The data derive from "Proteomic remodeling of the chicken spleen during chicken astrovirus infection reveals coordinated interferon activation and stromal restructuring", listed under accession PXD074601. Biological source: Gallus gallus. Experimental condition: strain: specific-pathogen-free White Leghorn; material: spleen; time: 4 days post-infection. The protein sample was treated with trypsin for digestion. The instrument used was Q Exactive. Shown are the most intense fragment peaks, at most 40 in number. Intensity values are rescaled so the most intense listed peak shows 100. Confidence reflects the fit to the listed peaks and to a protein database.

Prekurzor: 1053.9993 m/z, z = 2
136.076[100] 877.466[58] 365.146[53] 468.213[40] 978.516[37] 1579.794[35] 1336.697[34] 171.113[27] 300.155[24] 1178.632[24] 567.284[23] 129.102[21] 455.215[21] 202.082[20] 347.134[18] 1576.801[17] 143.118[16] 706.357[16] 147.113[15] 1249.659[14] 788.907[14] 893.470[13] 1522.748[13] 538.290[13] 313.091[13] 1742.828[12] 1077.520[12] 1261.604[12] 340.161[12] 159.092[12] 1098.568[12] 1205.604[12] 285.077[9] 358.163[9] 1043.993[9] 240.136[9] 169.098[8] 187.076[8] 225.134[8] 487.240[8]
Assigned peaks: 147.113 y1 +K | 538.290 y4 +DLY | 877.466 y7 +PLE | 978.516 y8 +T | 1178.632 y10 +SI | 1249.659 y11 +A | 1336.697 y12 +S | 1522.748 y14 +GE | 1579.794 y15 +G | 1742.828 y16 +Y | 202.082 b2 +NS | 365.146 b3 +Y | 129.102 y1-H2O | 347.134 b3-H2O | 358.163 internal LED | 455.215 internal PLED | 136.076 imm Y
Peptide call: NSYYGGESASITPLEDLYK
Confidence: 0.99
Other contenders: none found
Modified residues: none; Formula: C94H139N21O34; Calculated mass: 2105.9793 Da; Precursor mass error: +2.2 ppm; Share of listed intensity explained: 60%; Backbone bonds with an ion: 11 of 18